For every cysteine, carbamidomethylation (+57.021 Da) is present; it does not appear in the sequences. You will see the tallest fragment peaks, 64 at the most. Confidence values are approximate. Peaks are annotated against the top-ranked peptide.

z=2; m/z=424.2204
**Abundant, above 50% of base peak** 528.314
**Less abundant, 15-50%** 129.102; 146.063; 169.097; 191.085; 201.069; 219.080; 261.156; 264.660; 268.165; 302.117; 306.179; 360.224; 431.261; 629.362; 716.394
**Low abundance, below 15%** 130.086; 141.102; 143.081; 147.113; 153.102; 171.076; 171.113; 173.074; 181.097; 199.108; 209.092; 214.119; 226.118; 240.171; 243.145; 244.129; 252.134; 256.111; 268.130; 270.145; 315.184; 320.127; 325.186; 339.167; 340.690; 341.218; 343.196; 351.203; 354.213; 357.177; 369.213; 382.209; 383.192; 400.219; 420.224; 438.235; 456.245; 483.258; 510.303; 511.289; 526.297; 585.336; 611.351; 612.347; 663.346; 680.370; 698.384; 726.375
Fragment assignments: y1 = 147.113, y2 = 261.156, y3 = 360.224, y4 = 431.261, y5 = 528.314, y5^2 = 264.660, y6 = 629.362, y6^2 = 315.184, y7 = 716.394, b2 = 219.080, b3 = 320.127, y1-H2O = 129.102, y1-NH3 = 130.086, y2-H2O = 243.145, y2-NH3 = 244.129, y3-NH3 = 343.196, y5-NH3 = 511.289, y6-H2O = 611.351, y6-H2O^2 = 306.179, y7-H2O = 698.384, b2-H2O = 201.069, b3-H2O = 302.117, a2 = 191.085, internal PA-CO = 141.102, internal PA = 169.097, internal AV = 171.113, internal TP-H2O = 181.097, internal TP = 199.108, internal VN = 214.119, internal TPA-H2O = 252.134, internal PAV = 268.165, internal TPA = 270.145, internal STPA = 357.177, internal TPAV = 369.213, internal PAVN = 382.209
Interpretation: MSTPAVNK, 99%
Calculated monoisotopic mass: 846.4269 Da
Bonds covered: 7 of 7
Observed mass: 846.426 Da
Residues whose order the peaks leave open: none

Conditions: The sample: run type: standard. Fragmentation | HCD. No biological sample was used; the peptides were synthesised.